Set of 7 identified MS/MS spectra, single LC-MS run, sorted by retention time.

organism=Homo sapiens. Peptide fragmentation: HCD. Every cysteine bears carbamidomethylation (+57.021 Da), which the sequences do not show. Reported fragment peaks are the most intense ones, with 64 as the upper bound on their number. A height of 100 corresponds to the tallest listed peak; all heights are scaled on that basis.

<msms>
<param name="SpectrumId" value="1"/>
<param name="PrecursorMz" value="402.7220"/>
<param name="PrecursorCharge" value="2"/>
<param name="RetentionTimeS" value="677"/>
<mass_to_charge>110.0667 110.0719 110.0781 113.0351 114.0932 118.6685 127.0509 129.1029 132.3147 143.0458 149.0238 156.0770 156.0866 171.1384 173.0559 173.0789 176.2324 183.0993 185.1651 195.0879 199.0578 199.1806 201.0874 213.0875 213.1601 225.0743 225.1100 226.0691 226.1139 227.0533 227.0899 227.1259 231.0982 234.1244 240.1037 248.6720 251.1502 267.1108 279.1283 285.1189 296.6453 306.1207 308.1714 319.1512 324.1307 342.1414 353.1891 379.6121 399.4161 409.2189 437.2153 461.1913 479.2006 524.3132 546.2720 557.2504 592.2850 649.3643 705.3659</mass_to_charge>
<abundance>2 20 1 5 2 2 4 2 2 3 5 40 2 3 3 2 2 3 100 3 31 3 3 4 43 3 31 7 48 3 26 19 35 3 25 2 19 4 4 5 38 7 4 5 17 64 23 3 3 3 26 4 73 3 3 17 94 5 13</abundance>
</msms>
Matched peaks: 156.08 y1 +H; 285.12 y2 +E; 342.14 y3 +G; 479.20 y4 +H; 240.10 y4++; 592.29 y5 +L; 296.65 y5++; 705.37 y6 +I; 353.19 y6++; 213.16 b2 +VI; 649.36 b6; 267.11 y2-H2O; 324.13 y3-H2O; 461.19 y4-H2O; 231.10 y4-H2O++; 185.17 a2; 195.09 internal-HG; 251.15 internal-LH; 308.17 internal-LHG; 437.22 internal-LHGE; 110.07 immonium H
Likeliest peptide: VILHGEH
Certainty: almost certain, 99%
Mods: none
Organism: Homo sapiens

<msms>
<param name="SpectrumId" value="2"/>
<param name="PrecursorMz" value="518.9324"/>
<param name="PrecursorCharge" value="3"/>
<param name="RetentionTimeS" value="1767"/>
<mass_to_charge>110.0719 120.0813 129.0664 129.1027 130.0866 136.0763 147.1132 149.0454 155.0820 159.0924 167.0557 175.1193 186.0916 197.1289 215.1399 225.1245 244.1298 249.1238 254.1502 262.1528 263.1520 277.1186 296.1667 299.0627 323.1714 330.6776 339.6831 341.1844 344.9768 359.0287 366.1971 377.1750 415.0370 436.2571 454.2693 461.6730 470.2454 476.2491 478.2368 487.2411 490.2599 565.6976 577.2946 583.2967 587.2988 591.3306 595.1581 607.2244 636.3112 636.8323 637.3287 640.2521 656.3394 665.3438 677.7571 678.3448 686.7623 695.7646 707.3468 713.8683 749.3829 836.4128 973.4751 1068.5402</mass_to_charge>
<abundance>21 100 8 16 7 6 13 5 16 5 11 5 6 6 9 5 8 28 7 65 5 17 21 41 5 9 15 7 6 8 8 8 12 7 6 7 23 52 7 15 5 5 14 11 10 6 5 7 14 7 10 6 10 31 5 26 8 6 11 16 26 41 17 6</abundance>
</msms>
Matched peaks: 175.12 y1 +R; 262.15 y2 +S; 377.18 y3 +D; 490.26 y4 +L; 577.29 y5 +S; 678.34 y6 +T; 749.38 y7 +A; 836.41 y8 +S; 973.48 y9 +H; 487.24 y9++; 587.30 y11++ +SI; 636.83 y12++ +V; 665.34 y13++ +G; 713.87 y14++ +P; 476.25 y14+++; 129.07 b2 +GA; 478.24 y9-H2O++; 1068.54 y10-H2O; 656.34 y13-H2O++; 244.13 internal-GVS; 254.15 internal-PGV; 341.18 internal-PGVS; 454.27 internal-PGVSI; 591.33 internal-PGVSIH; 110.07 immonium H; 637.33 y12++ isotope
Likeliest peptide: GAPGVSIHSATSLDSR
Certainty: almost certain, 99%
Mods: none
Organism: Homo sapiens

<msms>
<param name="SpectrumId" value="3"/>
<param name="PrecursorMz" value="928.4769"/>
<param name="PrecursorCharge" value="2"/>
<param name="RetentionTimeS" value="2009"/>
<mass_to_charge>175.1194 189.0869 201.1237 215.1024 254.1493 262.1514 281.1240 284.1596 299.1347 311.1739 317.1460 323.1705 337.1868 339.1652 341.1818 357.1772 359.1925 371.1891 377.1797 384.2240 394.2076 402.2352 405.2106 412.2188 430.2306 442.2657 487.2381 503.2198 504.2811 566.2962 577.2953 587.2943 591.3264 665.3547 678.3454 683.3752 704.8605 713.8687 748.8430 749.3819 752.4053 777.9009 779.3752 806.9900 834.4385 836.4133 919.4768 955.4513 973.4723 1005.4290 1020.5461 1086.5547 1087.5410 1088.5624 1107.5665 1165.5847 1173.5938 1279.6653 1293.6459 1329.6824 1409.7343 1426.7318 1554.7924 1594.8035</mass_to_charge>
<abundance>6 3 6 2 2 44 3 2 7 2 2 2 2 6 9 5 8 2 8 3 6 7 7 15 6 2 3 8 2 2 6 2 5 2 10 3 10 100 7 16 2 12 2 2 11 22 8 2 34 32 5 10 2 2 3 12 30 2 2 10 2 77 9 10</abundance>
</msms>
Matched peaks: 175.12 y1 +R; 262.15 y2 +S; 377.18 y3 +D; 577.30 y5 +SL; 678.35 y6 +T; 749.38 y7 +A; 836.41 y8 +S; 973.47 y9 +H; 487.24 y9++; 1086.55 y10 +I; 1173.59 y11 +S; 587.29 y11++; 1329.68 y13 +GV; 1426.73 y14 +P; 713.87 y14++; 1554.79 y16 +GA; 777.90 y16++; 834.44 y17++ +I; 189.09 b2 +TS; 359.19 b4 +IG; 430.23 b5 +A; 683.38 b8 +PGV; 1020.55 b11 +SIH; 1107.57 b12 +S; 1279.67 b14 +AT; 1594.80 b17 +SLD; 955.45 y9-H2O; 704.86 y14-H2O++; 284.16 b3-H2O; 341.18 b4-H2O; 412.22 b5-H2O; 566.30 b7-H2O; 752.41 b9-H2O; 402.24 a5; 919.48 prec-H2O++; 201.12 internal-SI; 254.15 internal-PGV; 591.33 internal-PGVSIH
Likeliest peptide: TSIGAPGVSIHSATSLDSR
Certainty: almost certain, 99%
Mods: none
Organism: Homo sapiens

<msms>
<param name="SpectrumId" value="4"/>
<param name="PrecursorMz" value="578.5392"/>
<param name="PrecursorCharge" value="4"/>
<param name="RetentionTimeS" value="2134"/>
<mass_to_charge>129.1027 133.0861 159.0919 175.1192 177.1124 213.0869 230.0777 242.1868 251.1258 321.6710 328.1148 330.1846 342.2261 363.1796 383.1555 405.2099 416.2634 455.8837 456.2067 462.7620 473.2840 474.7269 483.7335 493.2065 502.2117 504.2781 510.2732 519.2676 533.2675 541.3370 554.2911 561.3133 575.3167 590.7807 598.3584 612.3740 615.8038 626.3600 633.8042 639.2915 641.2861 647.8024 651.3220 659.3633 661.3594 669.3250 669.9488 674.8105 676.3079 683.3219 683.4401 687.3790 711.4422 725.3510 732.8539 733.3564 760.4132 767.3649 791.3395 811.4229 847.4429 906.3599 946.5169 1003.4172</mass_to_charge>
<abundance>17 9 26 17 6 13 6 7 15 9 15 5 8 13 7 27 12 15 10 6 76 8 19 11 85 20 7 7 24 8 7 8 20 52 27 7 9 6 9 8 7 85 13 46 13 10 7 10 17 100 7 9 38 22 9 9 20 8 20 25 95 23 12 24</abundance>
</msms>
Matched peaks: 175.12 y1 +R; 416.26 y4 +GAL; 473.28 y5 +G; 659.36 y6 +W; 330.18 y6++; 760.41 y7 +T; 847.44 y8 +S; 946.52 y9 +V; 554.29 b4; 725.35 b6 +GN; 363.18 b6++; 483.73 b9++ +PSG; 533.27 b10++ +V; 590.78 b11++ +D; 647.80 b12++ +N; 683.32 b13++ +A; 455.88 b13+++; 732.85 b14++ +V; 321.67 y6-NH3++; 474.73 b9-H2O++; 639.29 b12-NH3++; 674.81 b13-NH3++; 767.36 b15-H2O++; 230.08 internal-DN; 456.21 internal-PSGVD; 159.09 immonium W; 733.36 b14++ isotope
Likeliest peptide: RM[Oxidation]IHGNPSGVDNAVSTWGGALR
Certainty: almost certain, 99%
Mods: oxidation on M2
Organism: Homo sapiens

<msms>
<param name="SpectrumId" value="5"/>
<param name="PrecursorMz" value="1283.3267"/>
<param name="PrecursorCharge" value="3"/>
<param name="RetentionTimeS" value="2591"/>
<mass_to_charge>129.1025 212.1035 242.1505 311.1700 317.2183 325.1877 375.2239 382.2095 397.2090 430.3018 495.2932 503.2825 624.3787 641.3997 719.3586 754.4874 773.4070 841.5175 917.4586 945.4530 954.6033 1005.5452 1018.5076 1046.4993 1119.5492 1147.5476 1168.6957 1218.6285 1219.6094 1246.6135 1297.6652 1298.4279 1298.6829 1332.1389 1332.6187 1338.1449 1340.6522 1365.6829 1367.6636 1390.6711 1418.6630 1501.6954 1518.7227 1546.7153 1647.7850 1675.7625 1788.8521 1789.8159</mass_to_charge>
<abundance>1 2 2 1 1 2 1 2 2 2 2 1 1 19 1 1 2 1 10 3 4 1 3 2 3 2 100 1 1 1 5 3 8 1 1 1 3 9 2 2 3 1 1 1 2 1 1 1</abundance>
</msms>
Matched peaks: 375.22 y3 +VEK; 503.28 y4 +Q; 719.36 y6 +SE; 917.46 y8 +PT; 1018.51 y9 +T; 1119.55 y10 +T; 1218.63 y11 +V; 1390.67 y13 +GD; 1518.72 y14 +Q; 1647.79 y15 +E; 129.10 y1-H2O; 1501.70 y14-NH3; 945.45 y17-H2O++; 325.19 b3-NH3
Likeliest peptide: [Carbamyl]-GIKRAWDVARLQSLDTSFLEQGDVTTPTSEQVEK
Certainty: highly likely, 90%
Mods: carbamylation on the N-terminus
Organism: Homo sapiens

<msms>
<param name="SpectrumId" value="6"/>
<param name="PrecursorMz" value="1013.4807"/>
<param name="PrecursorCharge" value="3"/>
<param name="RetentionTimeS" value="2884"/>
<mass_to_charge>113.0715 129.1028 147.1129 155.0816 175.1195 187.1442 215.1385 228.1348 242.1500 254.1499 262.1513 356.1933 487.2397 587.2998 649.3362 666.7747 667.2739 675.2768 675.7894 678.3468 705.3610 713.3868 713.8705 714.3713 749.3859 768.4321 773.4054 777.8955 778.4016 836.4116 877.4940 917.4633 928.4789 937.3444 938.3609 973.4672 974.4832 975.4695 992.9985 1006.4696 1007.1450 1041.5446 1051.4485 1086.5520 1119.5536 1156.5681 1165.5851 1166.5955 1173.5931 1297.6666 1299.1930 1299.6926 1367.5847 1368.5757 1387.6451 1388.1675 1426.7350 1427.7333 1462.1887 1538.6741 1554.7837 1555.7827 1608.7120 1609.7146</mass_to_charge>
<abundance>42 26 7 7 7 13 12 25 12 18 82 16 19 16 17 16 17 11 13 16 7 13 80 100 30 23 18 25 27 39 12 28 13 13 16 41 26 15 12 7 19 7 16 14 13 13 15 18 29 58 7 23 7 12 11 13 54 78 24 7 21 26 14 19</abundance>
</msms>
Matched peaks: 175.12 y1 +R; 262.15 y2 +S; 678.35 y6; 749.39 y7 +A; 836.41 y8 +S; 973.47 y9 +H; 487.24 y9++; 1086.55 y10 +I; 1173.59 y11 +S; 587.30 y11++; 1426.74 y14 +PGV; 713.87 y14++; 1554.78 y16 +GA; 777.90 y16++; 928.48 y19++ +TSI; 993.00 y20++ +E; 215.14 b2 +LT; 1156.57 y11-NH3; 705.36 y14-NH3++; 187.14 a2; 242.15 internal-IGA; 254.15 internal-PGV; 714.37 y14++ isotope; 778.40 y16++ isotope; 1427.73 y14 isotope; 1555.78 y16 isotope
Likeliest peptide: LTSCGFDCLETSIGAPGVSIHSATSLDSR
Certainty: highly likely, 90%
Mods: only the fixed ones
Organism: Homo sapiens

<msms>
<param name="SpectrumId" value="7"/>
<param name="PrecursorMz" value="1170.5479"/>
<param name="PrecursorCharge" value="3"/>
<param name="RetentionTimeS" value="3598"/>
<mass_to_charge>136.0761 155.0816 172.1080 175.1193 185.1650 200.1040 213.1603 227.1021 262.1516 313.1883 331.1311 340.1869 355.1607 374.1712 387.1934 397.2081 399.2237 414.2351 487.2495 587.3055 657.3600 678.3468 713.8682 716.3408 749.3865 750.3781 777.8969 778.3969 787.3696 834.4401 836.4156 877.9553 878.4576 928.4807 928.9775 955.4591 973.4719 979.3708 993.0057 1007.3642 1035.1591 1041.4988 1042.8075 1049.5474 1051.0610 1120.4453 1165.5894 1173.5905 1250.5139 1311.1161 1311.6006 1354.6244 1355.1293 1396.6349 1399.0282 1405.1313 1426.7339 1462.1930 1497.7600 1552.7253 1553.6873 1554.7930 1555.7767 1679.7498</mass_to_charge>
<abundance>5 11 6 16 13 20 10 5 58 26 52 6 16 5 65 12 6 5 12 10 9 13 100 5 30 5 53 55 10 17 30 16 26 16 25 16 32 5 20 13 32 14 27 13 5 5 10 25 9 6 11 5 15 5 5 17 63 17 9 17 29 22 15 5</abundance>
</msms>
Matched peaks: 175.12 y1 +R; 262.15 y2 +S; 678.35 y6; 749.39 y7 +A; 836.42 y8 +S; 973.47 y9 +H; 1173.59 y11 +SI; 587.31 y11++; 1426.73 y14 +PGV; 713.87 y14++; 1497.76 y15 +A; 1554.79 y16 +G; 777.90 y16++; 834.44 y17++ +I; 877.96 y18++ +S; 928.48 y19++ +T; 993.01 y20++ +E; 1049.55 y21++ +L; 955.46 y9-H2O; 155.08 internal-PG; 172.11 internal-QA-CO; 200.10 internal-QA; 313.19 internal-QAL; 414.24 internal-QALT; 778.40 y16++ isotope; 878.46 y18++ isotope; 928.98 y19++ isotope
Likeliest peptide: [Carbamyl]-TKQALTSCGFDCLETSIGAPGVSIHSATSLDSR
Certainty: highly likely, 90%
Mods: carbamylation on the N-terminus
Organism: Homo sapiens